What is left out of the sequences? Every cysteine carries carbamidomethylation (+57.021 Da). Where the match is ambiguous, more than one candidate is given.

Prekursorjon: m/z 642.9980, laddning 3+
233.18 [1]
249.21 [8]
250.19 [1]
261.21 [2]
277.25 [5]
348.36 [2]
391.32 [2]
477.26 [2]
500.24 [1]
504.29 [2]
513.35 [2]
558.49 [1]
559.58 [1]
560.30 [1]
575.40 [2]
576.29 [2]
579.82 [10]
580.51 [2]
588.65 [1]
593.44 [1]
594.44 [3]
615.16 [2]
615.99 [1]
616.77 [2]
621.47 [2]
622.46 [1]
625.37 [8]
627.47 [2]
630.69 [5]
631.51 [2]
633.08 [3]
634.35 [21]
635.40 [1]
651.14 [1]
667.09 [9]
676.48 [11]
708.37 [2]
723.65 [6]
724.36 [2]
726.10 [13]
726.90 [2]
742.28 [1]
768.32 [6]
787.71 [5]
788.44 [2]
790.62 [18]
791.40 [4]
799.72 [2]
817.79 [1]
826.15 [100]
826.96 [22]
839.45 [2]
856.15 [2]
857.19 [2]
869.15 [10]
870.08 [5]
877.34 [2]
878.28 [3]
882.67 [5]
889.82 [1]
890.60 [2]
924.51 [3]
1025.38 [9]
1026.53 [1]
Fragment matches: {"575.40": "y10(2+)", "633.08": "y11(2+)", "676.48": "y12(2+)", "726.10": "y13(2+)", "790.62": "y14(2+)", "826.15": "y15(2+)", "277.25": "b2", "477.26": "b4", "768.32": "b14-H2O(2+)", "249.21": "a2"}
Assignment: YLAEVSDGEQYQAVVKK (almost certain, 99%)
Modified residues: none; Chemical formula: C86H135N21O29; Monoisotopic mass: 1925.9735 Da; Mass error: -0.7 ppm; Intensity explained: 47%

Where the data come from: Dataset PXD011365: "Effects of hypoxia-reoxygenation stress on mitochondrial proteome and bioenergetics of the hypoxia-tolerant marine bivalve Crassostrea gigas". Organism(s): Magallana gigas. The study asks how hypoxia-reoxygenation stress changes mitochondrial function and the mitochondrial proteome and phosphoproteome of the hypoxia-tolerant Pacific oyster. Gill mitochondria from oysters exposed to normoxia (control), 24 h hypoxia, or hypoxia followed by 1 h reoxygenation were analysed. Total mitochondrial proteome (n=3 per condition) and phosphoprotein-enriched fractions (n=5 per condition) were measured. Sample details: material: gill mitochondria; extract: phosphoprotein-enriched mitochondrial proteins. Cleaved with trypsin. Fragment tolerance: 0.5 m/z.